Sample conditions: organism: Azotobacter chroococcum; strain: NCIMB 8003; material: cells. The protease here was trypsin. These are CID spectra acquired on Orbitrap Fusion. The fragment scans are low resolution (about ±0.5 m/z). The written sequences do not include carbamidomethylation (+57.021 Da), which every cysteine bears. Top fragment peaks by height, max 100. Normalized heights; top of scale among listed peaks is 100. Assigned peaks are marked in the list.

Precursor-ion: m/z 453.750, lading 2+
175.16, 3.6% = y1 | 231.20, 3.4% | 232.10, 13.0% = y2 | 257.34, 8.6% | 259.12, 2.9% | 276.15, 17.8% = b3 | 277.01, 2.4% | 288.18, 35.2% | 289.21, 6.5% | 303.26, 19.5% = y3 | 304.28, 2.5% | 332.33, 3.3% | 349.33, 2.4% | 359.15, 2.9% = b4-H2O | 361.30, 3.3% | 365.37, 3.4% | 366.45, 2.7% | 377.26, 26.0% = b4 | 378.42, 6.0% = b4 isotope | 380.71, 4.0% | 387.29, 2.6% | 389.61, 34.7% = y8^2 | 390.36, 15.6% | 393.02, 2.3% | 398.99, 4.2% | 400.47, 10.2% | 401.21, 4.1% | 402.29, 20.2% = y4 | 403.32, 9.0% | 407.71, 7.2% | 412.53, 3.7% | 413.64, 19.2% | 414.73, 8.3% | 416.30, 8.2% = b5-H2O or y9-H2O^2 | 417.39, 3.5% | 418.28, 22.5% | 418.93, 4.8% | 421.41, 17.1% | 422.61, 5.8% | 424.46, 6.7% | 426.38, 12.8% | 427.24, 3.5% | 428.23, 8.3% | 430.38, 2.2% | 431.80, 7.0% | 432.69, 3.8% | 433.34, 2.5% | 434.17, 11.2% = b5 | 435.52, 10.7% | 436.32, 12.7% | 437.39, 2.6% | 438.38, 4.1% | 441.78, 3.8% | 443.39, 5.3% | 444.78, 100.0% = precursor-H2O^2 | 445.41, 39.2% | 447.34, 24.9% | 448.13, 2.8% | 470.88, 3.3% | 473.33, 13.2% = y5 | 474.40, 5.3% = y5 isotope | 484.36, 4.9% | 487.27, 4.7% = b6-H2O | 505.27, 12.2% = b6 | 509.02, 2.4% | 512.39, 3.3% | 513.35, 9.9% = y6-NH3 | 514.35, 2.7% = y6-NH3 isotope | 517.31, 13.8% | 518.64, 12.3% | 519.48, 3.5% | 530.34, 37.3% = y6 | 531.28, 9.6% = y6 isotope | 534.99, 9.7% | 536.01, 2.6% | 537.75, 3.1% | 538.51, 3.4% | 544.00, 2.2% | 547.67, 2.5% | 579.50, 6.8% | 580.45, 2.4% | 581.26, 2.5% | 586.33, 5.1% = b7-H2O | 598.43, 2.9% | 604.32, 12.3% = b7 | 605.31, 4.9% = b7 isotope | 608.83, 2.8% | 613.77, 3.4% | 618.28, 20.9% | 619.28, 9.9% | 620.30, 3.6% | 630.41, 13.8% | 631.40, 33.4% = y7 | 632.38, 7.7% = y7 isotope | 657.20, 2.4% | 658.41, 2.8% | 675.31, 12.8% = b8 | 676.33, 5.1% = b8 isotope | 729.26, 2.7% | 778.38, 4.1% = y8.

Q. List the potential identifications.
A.
- GAFTGAVAGR (0.99)

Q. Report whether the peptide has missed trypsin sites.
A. There are none.

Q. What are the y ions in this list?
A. y1, y2, y3, y4, y5, y6, y7 and y8.

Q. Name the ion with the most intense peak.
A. The peak at m/z 444.78 is the ion precursor-H2O^2, which here means the whole peptide after loss of water.

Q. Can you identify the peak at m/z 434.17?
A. m/z: 434.17 | Ion: b5 | Description: the first 5 residues (GAFTG), charge 1+